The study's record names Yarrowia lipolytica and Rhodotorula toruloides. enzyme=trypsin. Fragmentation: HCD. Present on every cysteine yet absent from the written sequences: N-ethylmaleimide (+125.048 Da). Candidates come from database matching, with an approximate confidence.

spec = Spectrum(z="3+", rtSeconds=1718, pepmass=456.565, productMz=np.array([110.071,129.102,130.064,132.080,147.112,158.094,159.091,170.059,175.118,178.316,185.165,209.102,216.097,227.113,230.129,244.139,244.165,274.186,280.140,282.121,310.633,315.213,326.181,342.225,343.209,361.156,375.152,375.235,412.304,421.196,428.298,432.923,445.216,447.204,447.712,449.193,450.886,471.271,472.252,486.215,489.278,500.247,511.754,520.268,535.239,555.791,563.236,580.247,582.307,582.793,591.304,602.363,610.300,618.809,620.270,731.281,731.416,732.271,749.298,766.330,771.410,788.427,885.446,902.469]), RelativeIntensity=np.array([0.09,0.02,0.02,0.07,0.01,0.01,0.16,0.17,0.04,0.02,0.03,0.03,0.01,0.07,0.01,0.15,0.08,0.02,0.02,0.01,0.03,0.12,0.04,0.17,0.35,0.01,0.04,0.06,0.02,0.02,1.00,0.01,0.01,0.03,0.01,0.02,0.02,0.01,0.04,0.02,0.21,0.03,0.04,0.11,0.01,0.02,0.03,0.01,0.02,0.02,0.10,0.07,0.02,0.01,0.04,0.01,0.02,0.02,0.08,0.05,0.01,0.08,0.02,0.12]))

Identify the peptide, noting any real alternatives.
1. WAAHNGEINTVR [firm]

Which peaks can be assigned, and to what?
110.07 is imm(H), 158.09 is y1-NH3, 159.09 is imm(W), 175.12 is y1, 230.13 is a2, 274.19 is y2, 280.14 is int(AAH), 282.12 is b5-NH3(2+), 310.63 is b6-NH3(2+), 375.15 is b7-NH3(2+), 375.24 is y3, 450.89 is p-NH3(3+), 471.27 is y4-H2O, 472.25 is y4-NH3, 489.28 is y4, 511.75 is y9-NH3(2+), 520.27 is y9(2+), 555.79 is y10(2+), 563.24 is b5-NH3, 582.31 is y11-H2O(2+), 582.79 is y11-NH3(2+), 591.30 is y11(2+), 602.36 is y5, 749.30 is b7-NH3, 766.33 is b7, 771.41 is y7-NH3, 788.43 is y7, 885.45 is y8-NH3, 902.47 is y8